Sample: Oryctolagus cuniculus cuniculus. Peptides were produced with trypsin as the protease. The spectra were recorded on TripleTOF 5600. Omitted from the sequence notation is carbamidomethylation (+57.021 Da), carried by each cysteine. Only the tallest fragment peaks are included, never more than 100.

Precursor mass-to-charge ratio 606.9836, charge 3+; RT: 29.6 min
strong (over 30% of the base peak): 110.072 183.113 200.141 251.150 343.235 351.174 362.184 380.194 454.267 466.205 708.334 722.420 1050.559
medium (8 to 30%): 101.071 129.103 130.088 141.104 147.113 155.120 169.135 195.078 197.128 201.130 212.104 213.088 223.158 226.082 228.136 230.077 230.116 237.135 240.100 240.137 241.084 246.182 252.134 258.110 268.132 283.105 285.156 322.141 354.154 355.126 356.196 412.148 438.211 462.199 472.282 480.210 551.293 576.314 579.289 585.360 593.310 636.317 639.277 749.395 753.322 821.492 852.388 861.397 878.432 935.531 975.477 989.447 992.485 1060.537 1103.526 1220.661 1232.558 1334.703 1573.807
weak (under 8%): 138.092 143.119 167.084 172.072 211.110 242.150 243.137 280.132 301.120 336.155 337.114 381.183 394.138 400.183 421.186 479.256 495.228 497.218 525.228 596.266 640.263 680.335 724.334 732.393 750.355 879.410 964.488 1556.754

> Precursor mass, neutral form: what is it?
Evaluating 3 × (m/z − 1.00728) gives 1817.929 Da.

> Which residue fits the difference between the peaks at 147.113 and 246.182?
The spacing of 99.069 matches valine (V), whose residue mass is 99.068.

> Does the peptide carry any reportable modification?
None to report.

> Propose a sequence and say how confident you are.
NLQENGLDNVHLEPVK
ID confidence: 99%
Could also be: none

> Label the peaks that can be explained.
200.141 a2, 343.235 y3, 722.420 y6, 362.184 HLE-H2O internal, 110.072 immonium H, 1050.559 y9, 454.267 y4-H2O, 466.205 DNVH internal, 380.194 HLE internal, 147.113 y1, 585.360 y5, 130.088 y1-NH3, 129.103 y1-H2O, 246.182 y2, 935.531 y8, 228.136 b2, 472.282 y4, 356.196 b3, 101.071 immonium Q, 1334.703 y12, 1220.661 y11, 821.492 y7, 639.277 b6-NH3, 1573.807 y14-H2O, 285.156 NGL internal, 1556.754 b14-NH3, 400.183 NGLD internal, 211.110 b2-NH3

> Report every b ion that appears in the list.
b2 and b3.

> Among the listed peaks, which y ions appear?
y1, y2, y3, y4, y5, y6, y7, y8, y9, y11 and y12.

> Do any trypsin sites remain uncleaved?
None present.

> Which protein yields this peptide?
Carboxypeptidase Q (CPQ, G1T7A8), residues 94 to 109.